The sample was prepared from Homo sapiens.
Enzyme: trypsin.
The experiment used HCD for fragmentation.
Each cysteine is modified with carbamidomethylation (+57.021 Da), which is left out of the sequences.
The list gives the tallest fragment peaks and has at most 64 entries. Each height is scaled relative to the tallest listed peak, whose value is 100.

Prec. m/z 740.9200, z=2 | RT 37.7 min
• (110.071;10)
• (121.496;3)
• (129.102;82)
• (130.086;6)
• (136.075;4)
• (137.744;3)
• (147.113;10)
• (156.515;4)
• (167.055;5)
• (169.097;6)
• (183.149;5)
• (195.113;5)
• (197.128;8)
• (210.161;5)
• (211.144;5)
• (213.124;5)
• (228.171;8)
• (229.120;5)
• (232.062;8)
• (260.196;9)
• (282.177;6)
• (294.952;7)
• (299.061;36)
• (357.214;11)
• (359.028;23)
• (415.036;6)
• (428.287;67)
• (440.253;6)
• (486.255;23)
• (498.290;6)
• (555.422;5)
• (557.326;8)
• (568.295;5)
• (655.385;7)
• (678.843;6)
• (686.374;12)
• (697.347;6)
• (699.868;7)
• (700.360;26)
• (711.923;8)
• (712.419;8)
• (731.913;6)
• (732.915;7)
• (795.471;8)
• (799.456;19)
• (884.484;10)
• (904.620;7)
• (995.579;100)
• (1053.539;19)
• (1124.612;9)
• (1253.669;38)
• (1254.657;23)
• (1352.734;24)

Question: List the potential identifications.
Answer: KVEQ[+0.9840]PVIEEPALK (prob. 99%)

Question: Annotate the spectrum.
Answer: 129.102 = y1-18 | 130.086 = y1-17 | 147.113 = y1 | 169.097 = internal PA | 197.128 = internal PV | 210.161 = b2-18 | 211.144 = b2-17 | 228.171 = b2 | 229.120 = internal VE | 260.196 = y2 | 357.214 = b3 | 428.287 = y4 | 486.255 = b4 | 498.290 = y9(2+) | 557.326 = y5 | 568.295 = internal PVIEE | 686.374 = y6 | 731.913 = parent-18(2+) | 795.471 = b7 | 799.456 = y7 | 995.579 = y9 | 1053.539 = b9 | 1124.612 = y10 | 1253.669 = y11 | 1352.734 = y12

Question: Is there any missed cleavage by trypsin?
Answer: Cleavage was missed after K1, for a total of 1.

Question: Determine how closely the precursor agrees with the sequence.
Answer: Taking 740.9165 as the calculated m/z, the error equals +4.7 ppm.